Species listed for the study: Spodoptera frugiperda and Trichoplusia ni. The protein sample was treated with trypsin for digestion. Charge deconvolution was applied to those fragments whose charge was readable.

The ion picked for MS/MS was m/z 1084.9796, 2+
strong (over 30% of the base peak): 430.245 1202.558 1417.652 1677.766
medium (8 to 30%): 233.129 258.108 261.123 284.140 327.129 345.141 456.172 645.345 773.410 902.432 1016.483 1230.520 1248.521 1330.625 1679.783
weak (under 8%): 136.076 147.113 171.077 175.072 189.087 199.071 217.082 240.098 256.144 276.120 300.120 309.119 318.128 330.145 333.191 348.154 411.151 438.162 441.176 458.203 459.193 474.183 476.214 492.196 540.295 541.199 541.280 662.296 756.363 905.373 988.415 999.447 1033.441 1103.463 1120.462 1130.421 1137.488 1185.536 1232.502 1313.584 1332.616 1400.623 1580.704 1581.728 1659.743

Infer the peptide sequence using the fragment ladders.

With a charge of 2+, the precursor at m/z 1084.9796 amounts to 2167.945 Da as a neutral molecule.

y series, C-terminal residue first, counted from water plus a proton (19.018):
y1 147.113: +128.095 = K
y2 333.191: +186.078 = W
y3 430.245: +97.054 = P
y5 645.345: +215.100 = perhaps N + T, or Q + S (order unknown)
y7 902.432: +257.087 = perhaps C(+57.02) + P, or E + Q (order unknown)
y8 1016.483: +114.051 = N
y9 1202.558: +186.075 = W
y10 1330.625: +128.067 = Q
y11 1417.652: +87.027 = S
y12 1580.704: +163.052 = Y
y13 1677.766: +97.062 = P
Step from the final y ion to the whole peptide (MH+): 491.19 = a stretch of undetermined residues

b series, N-terminal residue first, counted from a proton (1.007):
b2 175.072: +174.065 = tentatively S + S
b3 276.120: +101.048 = T
b5 492.196: +216.076 = perhaps D + T, or E + S (order unknown)

Together the steps give <174.065>T<216.076>PYSQWN<257.087><215.100>PWK, with each open stretch written as its mass.

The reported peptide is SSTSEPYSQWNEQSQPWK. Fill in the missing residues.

174.065 = SS (calculated 174.064)
216.076 = SE (calculated 216.075)
257.087 = EQ (calculated 257.101)
215.100 = SQ (calculated 215.091)
Total: 2167.945 Da calculated, 2167.945 Da from the precursor.

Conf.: high, 99%
Assigned peaks: 136.08 Y immonium; 147.11 y1; 171.08 ST-H2O internal; 175.07 b2; 189.09 ST internal; 199.07 SE-H2O internal; 217.08 SE internal; 233.13 PY-CO internal; 256.14 PW-CO internal; 258.11 b3-H2O; 261.12 PY internal; 276.12 b3; 284.14 PW internal; 300.12 TSE-H2O internal; 318.13 TSE internal; 330.15 PYS-H2O internal; 333.19 y2; 345.14 b4-H2O; 348.15 PYS internal; 430.25 y3; 474.18 b5-H2O; 476.21 PYSQ internal; 492.20 b5; 540.30 y4-H2O; 541.28 y4-NH3; 645.35 y5; 662.30 PYSQW internal; 756.36 y6-NH3; 902.43 y7; 999.45 y8-NH3; 1016.48 y8; 1185.54 y9-NH3; 1202.56 y9; 1313.58 y10-NH3; 1330.63 y10; 1400.62 y11-NH3; 1417.65 y11; 1580.70 y12; 1659.74 y13-H2O; 1677.77 y13